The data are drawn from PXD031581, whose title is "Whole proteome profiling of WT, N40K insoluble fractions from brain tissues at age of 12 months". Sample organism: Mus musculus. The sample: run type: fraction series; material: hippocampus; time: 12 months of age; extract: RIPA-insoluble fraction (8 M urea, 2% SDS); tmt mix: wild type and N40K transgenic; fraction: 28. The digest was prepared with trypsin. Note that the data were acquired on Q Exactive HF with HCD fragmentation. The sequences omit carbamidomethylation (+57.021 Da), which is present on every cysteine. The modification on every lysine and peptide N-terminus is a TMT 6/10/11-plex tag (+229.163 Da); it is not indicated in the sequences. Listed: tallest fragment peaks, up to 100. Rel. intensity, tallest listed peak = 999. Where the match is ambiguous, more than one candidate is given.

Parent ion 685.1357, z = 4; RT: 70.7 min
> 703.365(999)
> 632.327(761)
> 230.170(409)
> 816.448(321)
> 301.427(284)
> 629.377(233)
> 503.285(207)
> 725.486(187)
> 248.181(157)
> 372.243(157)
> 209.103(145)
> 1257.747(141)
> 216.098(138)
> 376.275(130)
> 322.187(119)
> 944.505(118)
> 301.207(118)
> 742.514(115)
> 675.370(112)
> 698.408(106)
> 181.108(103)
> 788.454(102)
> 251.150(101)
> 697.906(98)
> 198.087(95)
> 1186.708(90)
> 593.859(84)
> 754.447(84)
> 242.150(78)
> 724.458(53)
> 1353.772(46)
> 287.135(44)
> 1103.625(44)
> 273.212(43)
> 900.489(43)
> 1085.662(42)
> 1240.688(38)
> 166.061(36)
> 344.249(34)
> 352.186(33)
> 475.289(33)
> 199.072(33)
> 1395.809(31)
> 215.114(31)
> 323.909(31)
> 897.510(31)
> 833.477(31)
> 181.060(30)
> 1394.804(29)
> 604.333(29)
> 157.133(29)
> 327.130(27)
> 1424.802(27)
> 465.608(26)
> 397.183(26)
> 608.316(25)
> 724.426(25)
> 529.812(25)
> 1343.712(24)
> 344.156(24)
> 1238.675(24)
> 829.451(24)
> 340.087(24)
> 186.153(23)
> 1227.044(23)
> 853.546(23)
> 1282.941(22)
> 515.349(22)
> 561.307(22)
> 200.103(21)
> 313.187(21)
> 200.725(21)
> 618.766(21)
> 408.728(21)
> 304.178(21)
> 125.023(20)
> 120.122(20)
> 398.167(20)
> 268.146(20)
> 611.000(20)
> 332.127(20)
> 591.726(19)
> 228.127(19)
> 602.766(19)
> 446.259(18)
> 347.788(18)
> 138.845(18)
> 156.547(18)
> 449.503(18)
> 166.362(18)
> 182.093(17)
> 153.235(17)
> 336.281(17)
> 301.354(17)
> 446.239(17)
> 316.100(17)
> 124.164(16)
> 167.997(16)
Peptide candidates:
1. AAMEALQSQALHATSQQPLRK | 0.99
Theoretical neutral mass: 2736.5111 Da
Mass error: +1.0 ppm
From protein: Septin-8 (Septin8, Q8CHH9)
Residues: 403-423
Species: Mus musculus
Observed mass: 2736.514 Da
Peak annotations: 376.275 y1; 742.514 y4; 1085.662 y7; 1186.708 y8; 593.859 y8^2+; 1257.747 y9; 629.377 y9^2+; 1394.804 y10; 697.906 y10^2+; 465.608 y10^3+; 754.447 y11^2+; 897.510 y14^2+; 301.207 b1; 372.243 b2; 503.285 b3; 632.327 b4; 703.365 b5; 816.448 b6; 944.505 b7; 1343.712 b11; 515.349 y2-NH3; 725.486 y4-NH3; 853.546 y5-NH3; 273.212 a1; 344.249 a2; 475.289 a3; 604.333 a4; 675.370 a5; 788.454 a6; 181.108 int HA-CO; 198.087 int QS-H2O; 200.103 int QA; 209.103 int HA; 216.098 int QS; 242.150 int LQ; 251.150 int LH; 287.135 int SQA; 313.187 int ALQ; 322.187 int ALH; 332.127 int AME; 344.156 int QSQ; 397.183 int HATS; 230.170 cleaved tag; 698.408 y10^2+ M+1; 1395.809 y10 M+1